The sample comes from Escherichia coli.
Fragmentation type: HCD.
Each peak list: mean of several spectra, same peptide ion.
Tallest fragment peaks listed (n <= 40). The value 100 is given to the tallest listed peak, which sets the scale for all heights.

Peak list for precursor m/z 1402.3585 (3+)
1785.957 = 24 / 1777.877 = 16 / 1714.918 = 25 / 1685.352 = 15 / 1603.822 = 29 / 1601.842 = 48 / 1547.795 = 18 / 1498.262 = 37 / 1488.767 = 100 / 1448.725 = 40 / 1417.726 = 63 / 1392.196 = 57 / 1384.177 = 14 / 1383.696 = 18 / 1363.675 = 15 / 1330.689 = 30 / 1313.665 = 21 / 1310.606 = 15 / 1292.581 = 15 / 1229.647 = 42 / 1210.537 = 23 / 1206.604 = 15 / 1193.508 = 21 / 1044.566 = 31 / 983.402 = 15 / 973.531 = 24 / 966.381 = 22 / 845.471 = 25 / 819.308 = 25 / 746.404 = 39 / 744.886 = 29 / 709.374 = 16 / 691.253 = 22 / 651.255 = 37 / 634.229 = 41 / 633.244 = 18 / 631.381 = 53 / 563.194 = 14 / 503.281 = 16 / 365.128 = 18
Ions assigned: 503.281 y4; 631.381 y5 +K; 746.404 y6 +D; 845.471 y7 +V; 973.531 y8 +Q; 1044.566 y9 +A; 1229.647 y11 +GQ; 1330.689 y12 +T; 1417.726 y13 +S; 709.374 y13²⁺; 1488.767 y14 +A; 744.886 y14²⁺; 1601.842 y15 +I; 1714.918 y16 +L; 1785.957 y17 +A; 1206.604 y22²⁺; 1363.675 y25²⁺ +TNV; 1392.196 y26²⁺ +G; 1448.725 y27²⁺ +I; 1498.262 y28²⁺ +V; 1547.795 y29²⁺ +V; 1685.352 y31²⁺ +FQ; 1777.877 y33²⁺ +GQ; 365.128 b3 +GC[Carbamidomethyl]F; 651.255 b6 +TNA; 983.402 b9 +GQF; 1210.537 b11 +QV; 1313.665 y12-NH3; 1383.696 y26-NH3²⁺; 563.194 b5-NH3; 633.244 b6-H2O; 634.229 b6-NH3; 691.253 b7-NH3; 819.308 b8-NH3; 966.381 b9-NH3; 1193.508 b11-NH3; 1292.581 b12-NH3; 1384.177 y26-NH3²⁺+i
Sequence: GC[Carbamidomethyl]FTNAGQFQVVIGTNVGDYYQALIASTGQAQVDKEQVK (confident, 99%)
Mods: carbamidomethylation on C2
Elemental formula: C184H286N50O61S
Matched intensity: 96%
Cleavages seen: 23 of 38
Protein match: PTS system trehalose-specific EIIBC component (treB, P36672)
Residues: 56-94
Organism: Escherichia coli
Order not fixed by the main ion series: G1-F3, T4-A6, G7-Q8, T15-V17, G18-Q22, G29-Q30, E36-K39